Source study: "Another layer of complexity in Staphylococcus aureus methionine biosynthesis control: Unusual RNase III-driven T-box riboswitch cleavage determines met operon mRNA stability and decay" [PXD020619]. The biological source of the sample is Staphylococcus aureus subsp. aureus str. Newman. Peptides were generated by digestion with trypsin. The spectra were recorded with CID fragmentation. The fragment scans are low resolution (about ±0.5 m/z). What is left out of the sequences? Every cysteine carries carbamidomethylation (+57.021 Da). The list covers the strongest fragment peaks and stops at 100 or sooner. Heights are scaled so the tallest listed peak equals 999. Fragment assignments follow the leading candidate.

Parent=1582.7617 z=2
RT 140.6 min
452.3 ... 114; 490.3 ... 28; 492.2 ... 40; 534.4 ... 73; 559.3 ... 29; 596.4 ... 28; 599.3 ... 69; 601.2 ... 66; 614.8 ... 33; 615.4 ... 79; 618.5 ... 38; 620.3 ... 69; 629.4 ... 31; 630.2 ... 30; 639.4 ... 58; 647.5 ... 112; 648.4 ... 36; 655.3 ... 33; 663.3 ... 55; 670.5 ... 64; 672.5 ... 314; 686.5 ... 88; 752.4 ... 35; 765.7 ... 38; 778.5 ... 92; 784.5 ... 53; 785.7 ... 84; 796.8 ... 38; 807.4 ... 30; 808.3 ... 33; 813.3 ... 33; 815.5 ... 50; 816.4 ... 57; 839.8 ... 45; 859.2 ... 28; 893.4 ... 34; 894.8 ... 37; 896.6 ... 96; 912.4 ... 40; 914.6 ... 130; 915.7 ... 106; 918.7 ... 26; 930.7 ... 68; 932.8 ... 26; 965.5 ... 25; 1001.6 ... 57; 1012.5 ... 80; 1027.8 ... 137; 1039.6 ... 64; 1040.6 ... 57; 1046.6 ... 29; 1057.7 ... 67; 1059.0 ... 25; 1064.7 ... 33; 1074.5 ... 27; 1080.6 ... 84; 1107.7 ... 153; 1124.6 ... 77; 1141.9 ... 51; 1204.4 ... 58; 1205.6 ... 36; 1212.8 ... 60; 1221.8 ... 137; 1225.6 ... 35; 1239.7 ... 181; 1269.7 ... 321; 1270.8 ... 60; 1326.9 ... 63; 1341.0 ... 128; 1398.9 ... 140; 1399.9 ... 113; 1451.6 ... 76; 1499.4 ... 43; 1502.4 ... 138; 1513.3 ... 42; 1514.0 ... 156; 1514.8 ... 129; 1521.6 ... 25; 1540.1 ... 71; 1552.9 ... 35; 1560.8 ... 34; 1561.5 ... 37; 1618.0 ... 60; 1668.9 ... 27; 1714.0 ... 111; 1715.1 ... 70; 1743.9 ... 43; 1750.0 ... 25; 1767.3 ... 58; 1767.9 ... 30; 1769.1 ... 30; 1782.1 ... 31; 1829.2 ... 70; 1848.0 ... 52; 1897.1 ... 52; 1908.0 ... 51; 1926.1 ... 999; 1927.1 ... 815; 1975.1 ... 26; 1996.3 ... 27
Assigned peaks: y(4) (452.3) | y(5) +Y (615.4) | y(6) +G (672.5) | y(7) +I (785.7) | y(8) +E (914.6) | y(9) +I (1027.8) | y(10) +N (1141.9) | y(11) +A (1212.8) | y(12) +G (1269.7) | y(13) +E (1398.9) | y(14) +D (1514.0) | y(16) +SL (1714.0) | y(17) +D (1829.2) | y(18) +P (1926.1) | b(6) (647.5) | b(11) (1239.7) | y(8)-H2O (896.6) | y(18)-H2O (1908.0) | b(6)-H2O (629.4) | b(8)-H2O (815.5) | b(10)-H2O (1074.5) | b(11)-H2O (1221.8) | a(10) (1064.7) | b(6) isotope (648.4) | y(12) isotope (1270.8) | y(13) isotope (1399.9) | y(16) isotope (1715.1) | y(18) isotope (1927.1)
Putative peptide: SPLEGYSVCVFPDSLDEGANIEIGYLPGR[+10.0083] (0.99)
Precursor mass error: +1.3 ppm; Cleavages seen: 15 of 28; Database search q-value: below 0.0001; Measured neutral mass: 3163.509 Da